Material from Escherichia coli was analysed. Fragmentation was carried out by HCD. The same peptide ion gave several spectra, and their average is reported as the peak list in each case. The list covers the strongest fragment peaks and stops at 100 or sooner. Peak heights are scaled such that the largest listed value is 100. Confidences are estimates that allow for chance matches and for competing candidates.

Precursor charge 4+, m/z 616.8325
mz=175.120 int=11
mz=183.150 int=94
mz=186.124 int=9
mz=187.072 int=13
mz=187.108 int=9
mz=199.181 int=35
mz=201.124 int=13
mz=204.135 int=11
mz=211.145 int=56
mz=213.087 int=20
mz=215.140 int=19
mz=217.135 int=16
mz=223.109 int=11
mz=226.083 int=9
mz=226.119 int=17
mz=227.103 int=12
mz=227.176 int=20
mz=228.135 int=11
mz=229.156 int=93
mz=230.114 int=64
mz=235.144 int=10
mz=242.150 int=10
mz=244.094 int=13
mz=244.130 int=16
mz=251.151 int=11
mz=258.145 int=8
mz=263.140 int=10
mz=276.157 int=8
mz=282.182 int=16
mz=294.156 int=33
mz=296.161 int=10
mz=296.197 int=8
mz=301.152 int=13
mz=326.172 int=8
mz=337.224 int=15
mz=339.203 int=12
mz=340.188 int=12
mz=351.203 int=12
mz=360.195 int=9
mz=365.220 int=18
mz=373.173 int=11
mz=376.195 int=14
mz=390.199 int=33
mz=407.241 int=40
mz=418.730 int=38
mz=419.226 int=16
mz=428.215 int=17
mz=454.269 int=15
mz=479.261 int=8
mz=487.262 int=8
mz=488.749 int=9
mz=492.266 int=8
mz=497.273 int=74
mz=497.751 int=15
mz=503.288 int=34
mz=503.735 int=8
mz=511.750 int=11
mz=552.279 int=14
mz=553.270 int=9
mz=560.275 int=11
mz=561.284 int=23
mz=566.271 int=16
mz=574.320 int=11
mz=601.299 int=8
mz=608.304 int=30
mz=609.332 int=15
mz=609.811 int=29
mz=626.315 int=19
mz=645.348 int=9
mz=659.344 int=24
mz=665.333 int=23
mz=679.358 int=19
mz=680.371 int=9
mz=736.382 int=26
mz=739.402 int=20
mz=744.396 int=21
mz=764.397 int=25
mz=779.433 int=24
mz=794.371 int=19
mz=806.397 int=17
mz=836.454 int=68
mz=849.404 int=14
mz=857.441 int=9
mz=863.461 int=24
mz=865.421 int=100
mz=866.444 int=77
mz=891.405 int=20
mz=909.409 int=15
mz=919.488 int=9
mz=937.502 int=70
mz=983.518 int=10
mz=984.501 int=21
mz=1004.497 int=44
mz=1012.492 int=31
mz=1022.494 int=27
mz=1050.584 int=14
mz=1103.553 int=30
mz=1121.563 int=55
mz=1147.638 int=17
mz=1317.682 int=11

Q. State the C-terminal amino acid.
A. K, that is, lysine.

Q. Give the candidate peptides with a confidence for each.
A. ENTQEVHAIVPVPIASYLLNEK
Match confidence: secure, 99%
Close rivals: -

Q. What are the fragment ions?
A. b2-H2O 226.083; b2 244.094; y2-H2O 258.145; y2 276.157; PIA internal 282.182; VPV internal 296.197; y3-NH3 373.173; y3 390.199; y4 503.288; b9(2+) 511.750; b10-H2O(2+) 552.279; b10(2+) 561.284; y10(2+) 574.320; b11-NH3(2+) 601.299; b11(2+) 609.811; b12(2+) 659.344; y6 779.433; b8-H2O 891.405; b8 909.409; y8-H2O 919.488; y8 937.502; b9 1022.494; y9 1050.584; b10-H2O 1103.553; b10 1121.563; y10 1147.638; b12 1317.682

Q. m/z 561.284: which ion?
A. Assignment for m/z 561.284: b10(2+), i.e. the first 10 residues (ENTQEVHAIV), charge 2+.

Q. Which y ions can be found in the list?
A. y2, y3, y4, y6, y8, y9 and y10.

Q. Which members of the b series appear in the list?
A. b2, b8, b9, b10, b11 and b12.

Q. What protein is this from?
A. Ribonuclease E (rne, P21513), residues 434 to 455.